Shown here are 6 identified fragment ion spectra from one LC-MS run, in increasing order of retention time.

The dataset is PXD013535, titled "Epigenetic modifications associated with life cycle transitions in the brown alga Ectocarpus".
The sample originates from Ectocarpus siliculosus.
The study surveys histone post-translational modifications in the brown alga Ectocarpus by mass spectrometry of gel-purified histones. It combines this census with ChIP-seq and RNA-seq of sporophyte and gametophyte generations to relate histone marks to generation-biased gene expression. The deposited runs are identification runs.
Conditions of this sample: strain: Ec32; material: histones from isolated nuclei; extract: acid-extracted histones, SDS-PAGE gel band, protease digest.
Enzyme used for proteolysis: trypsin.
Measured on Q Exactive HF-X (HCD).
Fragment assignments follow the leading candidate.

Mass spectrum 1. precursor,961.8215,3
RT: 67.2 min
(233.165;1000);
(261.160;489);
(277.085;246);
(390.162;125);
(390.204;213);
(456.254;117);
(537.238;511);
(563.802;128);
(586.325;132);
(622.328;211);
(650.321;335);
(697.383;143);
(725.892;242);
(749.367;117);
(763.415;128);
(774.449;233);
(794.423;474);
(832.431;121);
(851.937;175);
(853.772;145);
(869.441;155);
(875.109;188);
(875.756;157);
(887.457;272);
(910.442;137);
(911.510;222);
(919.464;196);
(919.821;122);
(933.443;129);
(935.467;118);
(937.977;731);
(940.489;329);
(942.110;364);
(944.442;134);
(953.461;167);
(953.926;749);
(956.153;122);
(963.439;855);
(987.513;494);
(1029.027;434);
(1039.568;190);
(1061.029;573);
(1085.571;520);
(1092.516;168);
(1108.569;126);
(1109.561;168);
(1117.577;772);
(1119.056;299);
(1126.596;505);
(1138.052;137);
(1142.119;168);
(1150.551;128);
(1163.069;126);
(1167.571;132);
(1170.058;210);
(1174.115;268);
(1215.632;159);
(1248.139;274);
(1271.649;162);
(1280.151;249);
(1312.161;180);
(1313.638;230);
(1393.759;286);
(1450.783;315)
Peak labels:
ion	m/z
y7	774.449
y8	911.510
y8²⁺	456.254
y10	1039.568
y11	1126.596
y11²⁺	563.802
y14	1393.759
y14²⁺	697.383
y15	1450.783
y15²⁺	725.892
y16²⁺	794.423
y17²⁺	851.937
y18²⁺	887.457
y19²⁺	937.977
y20²⁺	987.513
y21²⁺	1061.029
y22²⁺	1117.577
y23²⁺	1174.115
y25²⁺	1312.161
y25³⁺	875.109
b2	261.160
b3	390.204
b4	537.238
b5	650.321
b6	763.415
b7	910.442
b22²⁺	1163.069
y11-NH3	1109.561
y21-CH4SO²⁺	1029.027
y22-CH4SO²⁺	1085.571
y23-CH4SO²⁺	1142.119
y25-CH4SO²⁺	1280.151
b5-CH4SO	586.325
a2	233.165
a5	622.328
p-CH4SO³⁺	940.489
p-NH3³⁺	956.153
EM(ox) internal	277.085
Putative peptide: FIEM(ox)ILM(ox)VTADHGPAVSGAHNTIVTAR
Match confidence: 99%
Mods: oxidation on M4 and oxidation on M7; Error: +0.3 ppm; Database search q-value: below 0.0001; Source protein: ATP-citrate synthase (Esi_0175_0014, D7FN48); Taxon: Ectocarpus siliculosus

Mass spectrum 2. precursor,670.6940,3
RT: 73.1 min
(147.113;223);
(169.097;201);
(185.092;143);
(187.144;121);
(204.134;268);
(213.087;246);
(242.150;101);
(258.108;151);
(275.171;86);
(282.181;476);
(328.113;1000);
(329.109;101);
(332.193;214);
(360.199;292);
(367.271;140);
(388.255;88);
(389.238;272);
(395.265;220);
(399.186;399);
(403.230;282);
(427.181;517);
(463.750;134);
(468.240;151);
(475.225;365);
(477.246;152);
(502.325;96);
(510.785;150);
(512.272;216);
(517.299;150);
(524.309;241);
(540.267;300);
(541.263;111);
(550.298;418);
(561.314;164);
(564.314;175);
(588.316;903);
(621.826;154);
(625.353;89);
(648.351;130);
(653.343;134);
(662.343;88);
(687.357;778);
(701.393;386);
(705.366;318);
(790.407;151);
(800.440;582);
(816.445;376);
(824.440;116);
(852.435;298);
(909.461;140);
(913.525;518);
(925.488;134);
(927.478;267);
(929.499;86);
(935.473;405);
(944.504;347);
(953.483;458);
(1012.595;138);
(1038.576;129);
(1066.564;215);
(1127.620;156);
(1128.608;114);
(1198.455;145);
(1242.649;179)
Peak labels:
ion	m/z
y1	147.113
y3	388.255
y4	517.299
y7	816.445
y8	944.504
y17²⁺	927.478
b5	561.314
b6	648.351
b7	705.366
b8	852.435
b9	953.483
b9²⁺	477.246
b10	1066.564
b12²⁺	662.343
y8-H2O²⁺	463.750
b7-H2O	687.357
b9-H2O	935.473
b9-H2O²⁺	468.240
a8	824.440
a9	925.488
a10	1038.576
AGL internal	242.150
Putative peptide: RYAGLSGFTIQEVAEQIK
Match confidence: 99%
Mods: none; Error: +1.0 ppm; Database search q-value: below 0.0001; Source protein: Enoyl-(Acyl carrier protein) reductase (Esi_0036_0144, D8LLF7); Taxon: Ectocarpus siliculosus
Further peaks fit a co-eluting peptide: YDGTVEVDGM(ox)DLILDGQR (3+, m/z 671.31): y3 360.199, y4 475.225, y6 701.393, y8 929.499, b11 1198.455

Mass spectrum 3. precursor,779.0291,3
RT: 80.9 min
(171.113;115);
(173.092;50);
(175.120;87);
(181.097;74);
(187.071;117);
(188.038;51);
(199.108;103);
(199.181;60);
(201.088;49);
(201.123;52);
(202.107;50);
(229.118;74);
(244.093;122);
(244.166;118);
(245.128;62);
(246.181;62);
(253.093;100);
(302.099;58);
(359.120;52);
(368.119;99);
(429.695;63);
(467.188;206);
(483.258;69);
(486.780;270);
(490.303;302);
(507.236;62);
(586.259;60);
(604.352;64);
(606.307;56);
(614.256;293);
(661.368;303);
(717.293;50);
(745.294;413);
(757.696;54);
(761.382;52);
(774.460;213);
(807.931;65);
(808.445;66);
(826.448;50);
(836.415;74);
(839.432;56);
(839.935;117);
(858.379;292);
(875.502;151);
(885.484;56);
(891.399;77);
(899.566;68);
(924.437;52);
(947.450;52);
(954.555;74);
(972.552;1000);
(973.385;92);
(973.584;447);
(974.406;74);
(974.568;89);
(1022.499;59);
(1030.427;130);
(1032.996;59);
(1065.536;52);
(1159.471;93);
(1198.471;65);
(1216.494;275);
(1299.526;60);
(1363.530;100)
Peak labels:
ion	m/z
y2	246.181
y4	490.303
y6	661.368
y8	875.502
y9	972.552
y9²⁺	486.780
b2	253.093
b3	368.119
b4	467.188
b5	614.256
b6	745.294
b7	858.379
b7²⁺	429.695
b9	1030.427
b10	1159.471
b11	1216.494
b12	1363.530
y19-H2O²⁺	1032.996
b12-CH4SO	1299.526
a5	586.259
p-CH4SO³⁺	757.696
IG internal	171.113
PT-H2O internal	181.097
GE internal	187.071
PT internal	199.108
LD-CO internal	201.123
LD internal	229.118
GEG internal	244.093
PF internal	245.128
DGE internal	302.099
DGEG internal	359.120
PTIGN internal	483.258
Putative peptide: HDDVFMLDGEGM(ox)PTIGNPFVK
Match confidence: 99%
Mods: oxidation on M12; Error: -0.3 ppm; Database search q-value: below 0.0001; Source protein: Heat shock protein 40 (Hsp, D7FQK4); Taxon: Ectocarpus siliculosus

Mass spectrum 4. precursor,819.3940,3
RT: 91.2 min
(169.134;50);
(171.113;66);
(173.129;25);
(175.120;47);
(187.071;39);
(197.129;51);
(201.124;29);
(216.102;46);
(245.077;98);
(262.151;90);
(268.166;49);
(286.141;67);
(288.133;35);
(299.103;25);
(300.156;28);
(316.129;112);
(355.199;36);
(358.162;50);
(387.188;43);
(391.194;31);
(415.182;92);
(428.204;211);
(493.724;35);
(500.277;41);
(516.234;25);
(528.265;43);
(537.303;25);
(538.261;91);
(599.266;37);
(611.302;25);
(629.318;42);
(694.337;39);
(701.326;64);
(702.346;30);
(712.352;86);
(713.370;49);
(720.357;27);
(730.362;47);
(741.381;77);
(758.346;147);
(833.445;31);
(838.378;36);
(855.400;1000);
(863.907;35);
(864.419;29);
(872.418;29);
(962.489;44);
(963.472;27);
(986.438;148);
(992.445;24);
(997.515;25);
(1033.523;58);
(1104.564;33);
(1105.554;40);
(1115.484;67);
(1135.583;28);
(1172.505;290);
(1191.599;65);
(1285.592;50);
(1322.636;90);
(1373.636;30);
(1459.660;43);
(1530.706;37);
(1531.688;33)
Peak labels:
ion	m/z
y1	175.120
y2	262.151
y3	391.194
y4	538.261
y5	701.326
y6	758.346
y7	855.400
y7²⁺	428.204
y8	986.438
y8²⁺	493.724
y9	1115.484
y10	1172.505
y11	1285.592
y13	1459.660
y16²⁺	863.907
b2	171.113
b3	286.141
b4	415.182
b5	528.265
b6	629.318
b7	730.362
b10	997.515
y7-NH3	838.378
b6-H2O	611.302
b7-H2O	712.352
a4	387.188
PV-CO internal	169.134
SL-CO internal	173.129
GE internal	187.071
PV internal	197.129
SL internal	201.124
DE internal	245.077
PVA internal	268.166
TTP internal	300.156
PVAS internal	355.199
IDE internal	358.162
Putative peptide: GIDELTTPVASSLGEMPGYFESR
Match confidence: 99%
Mods: none; Error: +1.0 ppm; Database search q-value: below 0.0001; Source protein: Proteasome activator PA28 C-terminal domain-containing protein (Esi_0638_0004, D7G5E6); Taxon: Ectocarpus siliculosus

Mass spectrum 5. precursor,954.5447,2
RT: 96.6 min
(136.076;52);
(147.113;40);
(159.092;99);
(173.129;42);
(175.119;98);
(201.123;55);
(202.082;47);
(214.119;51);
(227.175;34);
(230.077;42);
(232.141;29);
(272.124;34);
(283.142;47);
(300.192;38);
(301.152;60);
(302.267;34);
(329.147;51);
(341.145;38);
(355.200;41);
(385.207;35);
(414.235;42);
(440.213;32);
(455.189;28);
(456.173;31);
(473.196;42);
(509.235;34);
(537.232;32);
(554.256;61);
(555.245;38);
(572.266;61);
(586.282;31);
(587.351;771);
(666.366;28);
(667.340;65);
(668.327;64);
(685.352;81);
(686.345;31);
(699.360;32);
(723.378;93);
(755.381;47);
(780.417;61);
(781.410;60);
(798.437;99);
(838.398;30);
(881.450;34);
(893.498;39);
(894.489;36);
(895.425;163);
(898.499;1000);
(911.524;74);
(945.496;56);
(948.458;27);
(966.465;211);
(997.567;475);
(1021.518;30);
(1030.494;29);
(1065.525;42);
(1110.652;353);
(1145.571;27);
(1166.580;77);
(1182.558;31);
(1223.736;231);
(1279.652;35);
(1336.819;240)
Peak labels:
ion	m/z
y1	175.119
y5	587.351
y8	898.499
y9	997.567
y10	1110.652
y11	1223.736
y12	1336.819
b3	272.124
b5	473.196
b6	572.266
b7	685.352
b8	798.437
b9	911.524
b5-H2O	455.189
b5-NH3	456.173
b6-H2O	554.256
b6-NH3	555.245
b7-H2O	667.340
b7-NH3	668.327
b8-H2O	780.417
b8-NH3	781.410
b9-NH3	894.489
NS internal	202.082
VN internal	214.119
LL internal	227.175
VNS-H2O internal	283.142
SVL internal	300.192
VNS internal	301.152
DVN internal	329.147
NSVL internal	414.235
Putative peptide: GDVNSVLLLVPVDPITTR
Match confidence: 99%
Mods: none; Error: +1.1 ppm; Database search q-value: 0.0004; Source protein: START domain-containing protein (Esi_0006_0149, D8LQJ8); Taxon: Ectocarpus siliculosus
Further peaks fit a co-eluting peptide: VDWPSAVVEGGSSGSGLLTVAGDGSYQLR (3+, m/z 955.47): y6 723.378, y8 895.425, y9 966.465, y10 1065.525, y11 1166.580

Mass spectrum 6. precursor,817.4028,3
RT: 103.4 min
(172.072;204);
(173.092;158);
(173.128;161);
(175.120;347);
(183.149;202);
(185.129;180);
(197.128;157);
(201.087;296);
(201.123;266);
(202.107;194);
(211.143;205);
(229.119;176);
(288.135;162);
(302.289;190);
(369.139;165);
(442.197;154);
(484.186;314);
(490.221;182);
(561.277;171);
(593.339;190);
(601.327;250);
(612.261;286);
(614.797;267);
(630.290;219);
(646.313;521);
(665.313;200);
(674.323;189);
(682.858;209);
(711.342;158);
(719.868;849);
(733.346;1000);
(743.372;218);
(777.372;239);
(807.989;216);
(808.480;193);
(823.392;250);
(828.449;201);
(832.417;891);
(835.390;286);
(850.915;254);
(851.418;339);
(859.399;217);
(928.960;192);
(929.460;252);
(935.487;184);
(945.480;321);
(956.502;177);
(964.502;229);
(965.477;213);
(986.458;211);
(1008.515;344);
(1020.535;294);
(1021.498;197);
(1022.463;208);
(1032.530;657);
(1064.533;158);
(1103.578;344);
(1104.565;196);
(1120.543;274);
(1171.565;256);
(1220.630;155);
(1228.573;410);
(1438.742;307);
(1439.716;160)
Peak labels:
ion	m/z
y1	175.120
y4	490.221
y6	646.313
y7	733.346
y8	832.417
y10	1032.530
y11	1103.578
b6	630.290
b7	743.372
y13-NH3²⁺	674.323
b4-NH3	369.139
Putative peptide: QAADMILLDDNFASIVSGVEEGR
Match confidence: 90%
Mods: none; Error: +2.9 ppm; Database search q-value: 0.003; Source protein: Cation-transporting P-type ATPase N-terminal domain-containing protein (Esi_0016_0197, D7FLP6); Taxon: Ectocarpus siliculosus